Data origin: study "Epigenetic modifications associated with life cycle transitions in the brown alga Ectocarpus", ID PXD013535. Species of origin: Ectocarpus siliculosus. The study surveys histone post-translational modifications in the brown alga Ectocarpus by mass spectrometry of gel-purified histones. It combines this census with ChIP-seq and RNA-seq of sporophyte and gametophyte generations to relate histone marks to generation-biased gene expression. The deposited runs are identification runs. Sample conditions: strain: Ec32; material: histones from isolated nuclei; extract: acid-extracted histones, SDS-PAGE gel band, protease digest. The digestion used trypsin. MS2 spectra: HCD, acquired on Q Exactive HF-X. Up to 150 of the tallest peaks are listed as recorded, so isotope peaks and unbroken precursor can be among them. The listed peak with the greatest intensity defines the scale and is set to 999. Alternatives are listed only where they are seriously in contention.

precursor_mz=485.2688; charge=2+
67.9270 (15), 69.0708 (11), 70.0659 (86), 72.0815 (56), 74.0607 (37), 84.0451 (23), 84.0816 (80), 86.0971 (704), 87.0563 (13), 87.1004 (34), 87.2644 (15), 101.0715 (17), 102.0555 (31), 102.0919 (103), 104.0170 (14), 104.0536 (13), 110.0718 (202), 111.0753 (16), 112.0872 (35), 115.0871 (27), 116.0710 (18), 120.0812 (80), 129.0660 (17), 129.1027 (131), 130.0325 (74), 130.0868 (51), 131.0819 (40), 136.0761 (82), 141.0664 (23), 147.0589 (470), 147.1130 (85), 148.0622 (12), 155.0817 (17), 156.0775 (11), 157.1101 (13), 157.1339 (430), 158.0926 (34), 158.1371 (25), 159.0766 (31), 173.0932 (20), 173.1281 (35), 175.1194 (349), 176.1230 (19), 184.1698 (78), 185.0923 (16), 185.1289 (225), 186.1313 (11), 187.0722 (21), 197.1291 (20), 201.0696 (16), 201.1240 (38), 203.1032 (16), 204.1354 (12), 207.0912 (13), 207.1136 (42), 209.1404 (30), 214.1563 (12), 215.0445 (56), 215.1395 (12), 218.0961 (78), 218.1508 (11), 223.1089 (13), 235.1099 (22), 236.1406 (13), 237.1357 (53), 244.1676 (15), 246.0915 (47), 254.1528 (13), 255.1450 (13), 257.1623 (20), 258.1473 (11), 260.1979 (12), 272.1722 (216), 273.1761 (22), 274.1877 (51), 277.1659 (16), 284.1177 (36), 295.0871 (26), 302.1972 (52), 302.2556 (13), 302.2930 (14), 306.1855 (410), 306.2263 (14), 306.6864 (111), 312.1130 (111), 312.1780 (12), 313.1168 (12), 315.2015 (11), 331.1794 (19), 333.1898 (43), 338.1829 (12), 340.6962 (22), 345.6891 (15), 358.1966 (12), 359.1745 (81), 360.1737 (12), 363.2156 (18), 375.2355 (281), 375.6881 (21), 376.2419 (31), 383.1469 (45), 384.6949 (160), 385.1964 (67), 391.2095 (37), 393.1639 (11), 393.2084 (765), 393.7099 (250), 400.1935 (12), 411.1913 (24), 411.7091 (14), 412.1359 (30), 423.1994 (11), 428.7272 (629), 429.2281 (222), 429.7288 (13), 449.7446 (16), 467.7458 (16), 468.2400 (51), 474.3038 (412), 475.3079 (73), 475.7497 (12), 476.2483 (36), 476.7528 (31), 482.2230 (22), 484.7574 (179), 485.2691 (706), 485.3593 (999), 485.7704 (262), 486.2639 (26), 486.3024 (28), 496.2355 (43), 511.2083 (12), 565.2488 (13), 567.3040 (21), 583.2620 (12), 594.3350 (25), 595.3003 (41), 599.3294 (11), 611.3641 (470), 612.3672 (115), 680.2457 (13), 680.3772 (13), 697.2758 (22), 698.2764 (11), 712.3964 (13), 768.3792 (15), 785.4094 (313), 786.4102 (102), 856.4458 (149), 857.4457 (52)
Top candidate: IAC[Propionamide]HVTVR, 90%
Mods: propionamide on C3
Theoretical neutral mass: 968.5226 Da
Intensity explained: 67%
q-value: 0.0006
Measured neutral mass: 968.523 Da
Residues whose order the peaks leave open: none
Peak identities: y1 (175.1194) | y2 (274.1877) | y3 (375.2355) | y4 (474.3038) | y5 (611.3641) | y5++ (306.1855) | y6 (785.4094) | y6++ (393.2084) | y7 (856.4458) | y7++ (428.7272) | b2 (185.1289) | b3 (359.1745) | b4 (496.2355) | b5 (595.3003) | y1-H2O (157.1101) | y1-NH3 (158.0926) | y2-NH3 (257.1623) | y5-NH3 (594.3350) | y6-NH3 (768.3792) | y6-NH3++ (384.6949) | a2 (157.1339) | a3 (331.1794) | a4 (468.2400) | a5 (567.3040) | prec++ (485.2691) | VT-CO internal (173.1281) | VT internal (201.1240) | HV-CO internal (209.1404) | AC[Propionamide]-CO internal (218.0961) | HV internal (237.1357) | AC[Propionamide] internal (246.0915) | C[Propionamide]H-CO internal (284.1177) | C[Propionamide]H internal (312.1130) | HVT internal (338.1829) | AC[Propionamide]H internal (383.1469) | Imm-V (72.0815) | Imm-T (74.0607) | Imm-L/I (86.0971) | Imm-H (110.0718) | Imm-R-NH3 (112.0872) | Imm-L/I iso1 (87.1004) | Imm-H iso1 (111.0753) | a2 iso1 (158.1371) | y1 iso1 (176.1230) | b2 iso1 (186.1313) | y5++ iso1 (306.6864) | C[Propionamide]H internal iso1 (313.1168) | y3 iso1 (376.2419) | y6-NH3++ iso1 (385.1964) | y6++ iso1 (393.7099) | y7++ iso1 (429.2281) | y7++ iso2 (429.7288) | y4 iso1 (475.3079) | prec++ iso1 (485.7704) | y5 iso1 (612.3672) | y6 iso1 (786.4102) | y7 iso1 (857.4457)